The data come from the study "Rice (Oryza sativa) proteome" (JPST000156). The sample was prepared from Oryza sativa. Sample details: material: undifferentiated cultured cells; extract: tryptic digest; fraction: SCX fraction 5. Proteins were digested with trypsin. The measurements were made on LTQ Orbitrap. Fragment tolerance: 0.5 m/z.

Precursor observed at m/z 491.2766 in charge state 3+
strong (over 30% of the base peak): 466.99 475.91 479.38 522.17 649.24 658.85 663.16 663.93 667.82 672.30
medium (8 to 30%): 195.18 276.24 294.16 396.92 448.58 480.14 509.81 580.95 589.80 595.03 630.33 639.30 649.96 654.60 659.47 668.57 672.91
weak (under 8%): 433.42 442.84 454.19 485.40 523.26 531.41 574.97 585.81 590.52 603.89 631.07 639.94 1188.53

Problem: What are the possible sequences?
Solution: HGVVENRPELGHK 0.99

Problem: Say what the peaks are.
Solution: 195.18 = b2+ | 276.24 = b3-H2O+ | 294.16 = b3+ | 396.92 = b7++ | 442.84 = b12+++ | 454.19 = y4+ | 466.99 = y8-H2O++ | 475.91 = y8++ | 485.40 = p-H2O+++ | 509.81 = b9++ | 522.17 = b5+ | 523.26 = b5+ 13C | 531.41 = y9-H2O++ | 580.95 = y10-H2O++ | 585.81 = b11-H2O++ | 589.80 = y10++ | 595.03 = b11++ | 630.33 = y11-H2O++ | 639.30 = y11++ | 654.60 = b12-H2O++ | 658.85 = y12-H2O++ | 663.16 = b12++ | 667.82 = y12++ | 1188.53 = b11+

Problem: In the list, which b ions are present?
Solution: b2, b3, b5, b7, b9, b11 and b12.

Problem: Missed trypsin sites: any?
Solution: No, none.

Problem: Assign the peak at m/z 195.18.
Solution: The ion b2+ gives the peak at m/z 195.18; it corresponds to the first 2 residues (HG), charge 1+.

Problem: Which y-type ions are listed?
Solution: y4, y8, y10, y11 and y12.